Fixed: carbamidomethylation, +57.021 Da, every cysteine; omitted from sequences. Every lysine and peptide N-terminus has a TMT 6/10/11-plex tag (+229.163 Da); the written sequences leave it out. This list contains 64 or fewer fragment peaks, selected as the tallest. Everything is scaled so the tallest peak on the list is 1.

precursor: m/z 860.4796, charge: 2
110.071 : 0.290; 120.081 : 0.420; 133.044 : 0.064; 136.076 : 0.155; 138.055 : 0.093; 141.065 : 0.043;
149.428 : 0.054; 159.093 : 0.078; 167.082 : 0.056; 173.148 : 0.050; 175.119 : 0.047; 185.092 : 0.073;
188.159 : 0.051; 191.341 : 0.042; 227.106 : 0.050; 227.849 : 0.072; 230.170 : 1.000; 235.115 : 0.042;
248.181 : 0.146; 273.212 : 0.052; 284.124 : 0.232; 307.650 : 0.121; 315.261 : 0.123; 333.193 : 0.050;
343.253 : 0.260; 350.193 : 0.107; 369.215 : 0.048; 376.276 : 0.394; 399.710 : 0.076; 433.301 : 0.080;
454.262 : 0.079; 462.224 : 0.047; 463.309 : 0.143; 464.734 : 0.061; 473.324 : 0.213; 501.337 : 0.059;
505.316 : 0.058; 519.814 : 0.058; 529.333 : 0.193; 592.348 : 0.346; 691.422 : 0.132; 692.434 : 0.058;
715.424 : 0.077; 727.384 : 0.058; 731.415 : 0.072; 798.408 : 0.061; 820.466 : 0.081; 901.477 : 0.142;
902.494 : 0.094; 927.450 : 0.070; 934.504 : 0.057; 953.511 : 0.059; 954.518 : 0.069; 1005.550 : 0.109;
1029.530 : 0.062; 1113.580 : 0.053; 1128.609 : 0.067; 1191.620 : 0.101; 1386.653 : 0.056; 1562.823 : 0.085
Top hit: LWWADQVSEK
Confidence in the match: very strong, 99%
Mods: only the fixed ones | Chemical formula: C75[13C]8H124N16[15N]2O21 | Calculated monoisotopic mass: 1718.9398 Da | Explained intensity: 45% | Bonds covered: 9 of 9 | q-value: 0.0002 | From protein: Prolow-density lipoprotein receptor-related protein 1 (LRP1, Q07954) | Position in protein: 1799-1808
Fragment matches:
| m/z | ion |
|---|---|
| 376.28 | y1 |
| 505.32 | y2 |
| 592.35 | y3 |
| 691.42 | y4 |
| 934.50 | y6 |
| 1005.55 | y7 |
| 1191.62 | y8 |
| 343.25 | b1 |
| 529.33 | b2 |
| 715.42 | b3 |
| 901.48 | b5 |
| 1029.53 | b6 |
| 1128.61 | b7 |
| 315.26 | a1 |
| 501.34 | a2 |
| 159.09 | immonium W |
| 230.17 | tag ion |

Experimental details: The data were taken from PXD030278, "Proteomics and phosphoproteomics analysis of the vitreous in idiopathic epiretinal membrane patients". This one is from Homo sapiens. Recorded for this sample: material: vitreous humor. Proteolysis: trypsin. The measurements used Orbitrap Exploris 480 as the mass spectrometer and HCD for fragmentation.